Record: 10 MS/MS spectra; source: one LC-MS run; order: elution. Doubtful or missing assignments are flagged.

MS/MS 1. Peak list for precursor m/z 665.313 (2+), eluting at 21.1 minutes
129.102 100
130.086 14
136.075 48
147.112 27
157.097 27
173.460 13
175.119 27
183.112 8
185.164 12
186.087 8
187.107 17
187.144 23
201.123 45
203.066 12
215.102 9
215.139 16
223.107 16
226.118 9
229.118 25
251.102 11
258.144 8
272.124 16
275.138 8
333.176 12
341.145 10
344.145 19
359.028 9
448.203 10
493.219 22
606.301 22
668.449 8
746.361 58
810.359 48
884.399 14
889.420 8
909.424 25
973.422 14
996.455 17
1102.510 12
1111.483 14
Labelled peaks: 147.11: y1 +K | 333.18: y3 +GE | 448.20: y4 +D | 884.40: y8 | 229.12: b2 +VE | 344.15: b3 +D | 129.10: y1-18 | 130.09: y1-17 | 258.14: y2-18 | 201.12: a2 | 272.12: internal VDG | 136.08: immonium Y
Candidate: VEDVSYSVDGEK at M+3 [99%]
Matched intensity: 41%

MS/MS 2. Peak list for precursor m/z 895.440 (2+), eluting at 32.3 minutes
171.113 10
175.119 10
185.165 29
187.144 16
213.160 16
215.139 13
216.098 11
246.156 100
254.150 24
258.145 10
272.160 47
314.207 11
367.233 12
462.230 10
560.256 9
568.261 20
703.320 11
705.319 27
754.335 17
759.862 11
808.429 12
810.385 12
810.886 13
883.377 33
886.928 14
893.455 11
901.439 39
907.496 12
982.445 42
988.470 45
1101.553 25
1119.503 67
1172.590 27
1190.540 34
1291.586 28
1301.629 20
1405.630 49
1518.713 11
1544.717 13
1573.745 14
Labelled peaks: 175.12: y1 +R | 246.16: y2 +A | 462.23: y4 +TD | 754.34: y6 +YQ[Deamidated] | 883.38: y7 +E | 982.45: y8 +V | 1119.50: y9 +H | 560.26: y9^2+ | 1190.54: y10 +A | 1291.59: y11 +T | 1405.63: y12 +N | 703.32: y12^2+ | 1518.71: y13 +I | 759.86: y13^2+ | 810.39: y14^2+ +T | 171.11: b2 +GI | 272.16: b3 +T | 808.43: b8 | 907.50: b9 +V | 1544.72: b14 | 254.15: b3-18 | 367.23: b4-18 | 886.93: parent-17^2+ | 187.14: internal IT-28 | 215.14: internal IT | 216.10: internal NT | 810.89: y14^2+ 13C
Candidate: GITINTAHVEYQ[Deamidated]TDAR [98%]
Matched intensity: 69%

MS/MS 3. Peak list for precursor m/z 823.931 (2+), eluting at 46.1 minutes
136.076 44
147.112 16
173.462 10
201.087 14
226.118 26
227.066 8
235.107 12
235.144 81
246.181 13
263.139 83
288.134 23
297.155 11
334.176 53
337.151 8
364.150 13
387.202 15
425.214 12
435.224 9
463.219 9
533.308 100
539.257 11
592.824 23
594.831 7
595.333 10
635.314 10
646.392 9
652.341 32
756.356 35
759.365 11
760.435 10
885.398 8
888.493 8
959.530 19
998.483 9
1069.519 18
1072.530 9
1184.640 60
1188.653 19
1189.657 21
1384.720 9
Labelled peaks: 147.11: y1 +K | 246.18: y2 +V | 533.31: y4 +PW[Trp->Kynurenin] | 646.39: y5 +I | 760.44: y6 +N | 888.49: y7 +Q | 959.53: y8 +A | 1184.64: y10 +PQ | 592.82: y10^2+ | 1384.72: y12 +AE | 263.14: b2 +VY | 334.18: b3 +A | 463.22: b4 +E | 759.37: b7 +PQA | 235.14: a2 | 435.22: a4 | 201.09: internal AE | 226.12: internal PQ | 235.11: internal YA | 288.13: internal PW[Trp->Kynurenin] | 297.16: internal PQA | 364.15: internal YAE | 387.20: internal PW[Trp->Kynurenin]V | 425.21: internal PQAQ | 539.26: internal PQAQN | 652.34: internal PQAQNI | 136.08: immonium Y
Candidate: VYAEPQAQNIPW[Trp->Kynurenin]VK [90%]
Matched intensity: 81%

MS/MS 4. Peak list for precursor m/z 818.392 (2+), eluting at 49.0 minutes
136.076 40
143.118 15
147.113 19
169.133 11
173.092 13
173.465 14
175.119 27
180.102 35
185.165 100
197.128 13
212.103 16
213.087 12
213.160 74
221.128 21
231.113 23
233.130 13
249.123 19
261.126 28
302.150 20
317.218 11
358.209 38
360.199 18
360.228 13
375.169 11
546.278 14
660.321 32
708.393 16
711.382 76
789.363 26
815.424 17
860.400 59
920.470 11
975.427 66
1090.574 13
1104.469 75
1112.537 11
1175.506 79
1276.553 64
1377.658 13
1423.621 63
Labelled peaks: 175.12: y1 +R | 711.38: y5 | 1112.54: y9 | 261.13: b2 +IM[Oxidation] | 375.17: b3 +N | 197.13: b2-64 | 233.13: a2 | 136.08: immonium Y
Candidate: IM[Oxidation]NFNTADPLYYR at M+2 [65%]

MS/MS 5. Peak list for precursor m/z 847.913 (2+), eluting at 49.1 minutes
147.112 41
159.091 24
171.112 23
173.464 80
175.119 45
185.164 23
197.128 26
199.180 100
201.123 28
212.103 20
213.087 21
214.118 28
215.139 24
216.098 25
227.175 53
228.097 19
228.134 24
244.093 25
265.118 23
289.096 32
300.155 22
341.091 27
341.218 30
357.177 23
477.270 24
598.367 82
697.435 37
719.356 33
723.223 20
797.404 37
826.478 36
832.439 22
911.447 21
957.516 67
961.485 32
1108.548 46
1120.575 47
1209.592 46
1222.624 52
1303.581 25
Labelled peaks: 175.12: y1 +R | 797.40: y6 | 911.45: y7 +N | 1303.58: y11 | 227.18: b2 +IL | 199.18: a2 | 159.09: immonium W
Candidate: ILYGGDYNPNQWPR at M+2 [85%]
Matched intensity: 22%

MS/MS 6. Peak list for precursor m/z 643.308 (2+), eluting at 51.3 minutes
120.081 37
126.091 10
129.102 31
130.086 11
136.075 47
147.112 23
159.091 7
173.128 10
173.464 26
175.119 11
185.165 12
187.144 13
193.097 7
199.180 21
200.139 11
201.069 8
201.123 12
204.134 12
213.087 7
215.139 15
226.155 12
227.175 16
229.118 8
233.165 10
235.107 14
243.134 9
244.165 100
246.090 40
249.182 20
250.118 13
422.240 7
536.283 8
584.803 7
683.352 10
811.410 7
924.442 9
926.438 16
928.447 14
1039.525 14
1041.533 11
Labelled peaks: 175.12: y1 +R | 536.28: y4 +M[Oxidation]LT | 926.44: y7 +FDQ | 1039.53: y8 +I | 246.09: b2 +MN | 120.08: immonium F
Candidate: MNIFDQM[Oxidation]LTR at M+1 [70%]

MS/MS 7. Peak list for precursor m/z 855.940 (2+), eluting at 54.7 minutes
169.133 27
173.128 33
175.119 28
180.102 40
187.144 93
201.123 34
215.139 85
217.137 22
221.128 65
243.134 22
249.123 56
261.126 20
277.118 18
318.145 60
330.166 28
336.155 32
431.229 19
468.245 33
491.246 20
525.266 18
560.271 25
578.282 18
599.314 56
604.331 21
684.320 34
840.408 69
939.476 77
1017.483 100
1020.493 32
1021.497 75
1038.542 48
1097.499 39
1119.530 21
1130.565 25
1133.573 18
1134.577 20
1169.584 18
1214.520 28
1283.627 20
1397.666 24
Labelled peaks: 491.25: y4 | 1017.48: y9 | 1130.57: y10 +I | 249.12: b2 +TF | 336.16: b3 +S | 578.28: b5 +IE | 318.15: b3-18 | 431.23: b4-18 | 560.27: b5-18 | 221.13: a2 | 330.17: internal SIE
Candidate: TFSIEIPTDNVTDQK at M+3 [80%]

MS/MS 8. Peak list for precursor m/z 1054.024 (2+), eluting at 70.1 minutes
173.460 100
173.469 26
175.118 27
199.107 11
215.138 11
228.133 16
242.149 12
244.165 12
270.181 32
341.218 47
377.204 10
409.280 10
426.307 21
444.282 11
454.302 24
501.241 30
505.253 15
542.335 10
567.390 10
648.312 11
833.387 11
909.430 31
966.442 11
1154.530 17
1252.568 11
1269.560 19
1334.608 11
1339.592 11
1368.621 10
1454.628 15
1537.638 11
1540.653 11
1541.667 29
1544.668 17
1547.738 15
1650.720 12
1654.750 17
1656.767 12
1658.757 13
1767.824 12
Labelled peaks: 175.12: y1 +R | 501.24: y4 +PND | 648.31: y5 +F | 833.39: y7 +AN | 1537.64: y14 | 1650.72: y15 +L | 270.18: b3 +GVL | 341.22: b4 +A | 454.30: b5 +L | 567.39: b6 +L | 426.31: a5
Candidate: GVLALLSDSTNAEANFPNDR at M+3 [90%]
Matched intensity: 32%

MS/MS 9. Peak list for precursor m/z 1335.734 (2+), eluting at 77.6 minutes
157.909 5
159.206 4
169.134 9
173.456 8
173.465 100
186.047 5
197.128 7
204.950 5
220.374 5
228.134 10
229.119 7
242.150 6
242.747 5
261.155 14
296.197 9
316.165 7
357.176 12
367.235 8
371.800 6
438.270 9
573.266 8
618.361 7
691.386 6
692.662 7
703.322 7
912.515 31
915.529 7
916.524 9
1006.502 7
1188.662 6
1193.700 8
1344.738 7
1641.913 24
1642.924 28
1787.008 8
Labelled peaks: 261.16: y3 +GGK | 912.52: y9 | 1344.74: y13 | 1641.91: y16 +PSI | 229.12: b2 +VE | 357.18: b3 +Q | 573.27: b5-18 | 242.15: internal VAA | 296.20: internal PVV | 367.24: internal PVVA | 438.27: internal PVVAA | 1642.92: y16 13C
Candidate: VEQSFPVVAAPSILGYVPDQVLVGGK at M+1 [60%]

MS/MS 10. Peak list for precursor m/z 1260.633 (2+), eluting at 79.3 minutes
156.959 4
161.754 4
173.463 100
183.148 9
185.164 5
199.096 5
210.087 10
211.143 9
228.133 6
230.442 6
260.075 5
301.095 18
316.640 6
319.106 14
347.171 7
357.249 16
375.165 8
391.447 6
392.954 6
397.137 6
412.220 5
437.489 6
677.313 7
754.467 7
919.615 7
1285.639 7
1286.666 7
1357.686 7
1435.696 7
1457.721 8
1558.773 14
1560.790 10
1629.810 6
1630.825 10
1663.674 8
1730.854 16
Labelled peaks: 357.25: y3 +PLK | 1285.64: y10 | 1457.72: y12 +TA | 1558.77: y13 +T | 1629.81: y14 +A | 1730.85: y15 +T | 319.11: b3 +ASC[Carbamidomethyl] | 301.10: b3-18 | 1630.83: y14 13C
Candidate: ASC[Carbamidomethyl]FPILTATTAMTELYYQPLK at M+1 [90%]
Matched intensity: 29%

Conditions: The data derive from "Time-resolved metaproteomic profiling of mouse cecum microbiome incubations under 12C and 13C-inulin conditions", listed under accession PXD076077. The digest was prepared with trypsin. MS2 spectra: HCD, acquired on Orbitrap Fusion.